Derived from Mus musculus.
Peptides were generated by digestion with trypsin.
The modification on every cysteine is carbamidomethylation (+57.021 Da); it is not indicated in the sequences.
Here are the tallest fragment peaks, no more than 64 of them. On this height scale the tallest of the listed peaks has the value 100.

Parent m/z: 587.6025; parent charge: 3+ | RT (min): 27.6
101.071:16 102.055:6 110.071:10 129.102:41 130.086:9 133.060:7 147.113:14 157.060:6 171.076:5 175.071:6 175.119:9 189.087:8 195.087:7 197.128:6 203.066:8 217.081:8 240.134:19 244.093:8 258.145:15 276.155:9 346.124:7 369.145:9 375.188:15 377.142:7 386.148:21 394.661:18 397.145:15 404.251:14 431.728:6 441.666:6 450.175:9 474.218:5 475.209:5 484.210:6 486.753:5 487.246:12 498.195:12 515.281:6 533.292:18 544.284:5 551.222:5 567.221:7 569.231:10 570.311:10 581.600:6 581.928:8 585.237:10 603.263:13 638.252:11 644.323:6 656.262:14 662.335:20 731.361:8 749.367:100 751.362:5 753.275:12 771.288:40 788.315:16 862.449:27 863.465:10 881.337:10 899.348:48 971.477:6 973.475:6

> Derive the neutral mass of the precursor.
With 1.00728 as the proton mass, (m/z − 1.00728) × 3 = 1759.786 Da.

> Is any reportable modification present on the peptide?
Yes. The peptide carries the following: deamidation on N2.

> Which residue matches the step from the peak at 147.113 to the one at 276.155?
The spacing of 129.042 matches glutamate (E), whose residue mass is 129.043.

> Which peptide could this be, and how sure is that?
SN(deam)GHTSADQLSEEKEK 0.95

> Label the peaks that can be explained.
imm Q at 101.07; imm E at 102.06; imm H at 110.07; y1-H2O at 129.10; y1-NH3 at 130.09; y1 at 147.11; int(TS-H2O) at 171.08; a2 at 175.07; int(TS) at 189.09; int(GH) at 195.09; b2 at 203.07; int(SE) at 217.08; int(DQ) at 244.09; y2-H2O at 258.15; y2 at 276.16; int(SEE) at 346.12; y6²⁺ at 375.19; b8-H2O²⁺ at 377.14; b8²⁺ at 386.15; b4 at 397.15; y3 at 404.25; y7²⁺ at 431.73; b9-NH3²⁺ at 441.67; b9²⁺ at 450.18; int(SEEK) at 474.22; y8-H2O²⁺ at 486.75; y8-NH3²⁺ at 487.25; b5 at 498.20; y4-H2O at 515.28; y4 at 533.29; b6-H2O at 567.22; p-H2O³⁺ at 581.60; p-NH3³⁺ at 581.93; b7-H2O at 638.25; y5-H2O at 644.32; b7 at 656.26; y5 at 662.34; y6-H2O at 731.36; y6 at 749.37; y13²⁺ at 751.36; b8-H2O at 753.28; b8 at 771.29; y7 at 862.45; b9-H2O at 881.34; b9 at 899.35; y8-NH3 at 973.48

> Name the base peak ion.
m/z 749.367 = y6; the last 6 residues (SEEKEK), charge 1+.

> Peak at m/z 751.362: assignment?
The ion y13²⁺ accounts for m/z 751.362: the last 13 residues (HTSADQLSEEKEK), charge 2+.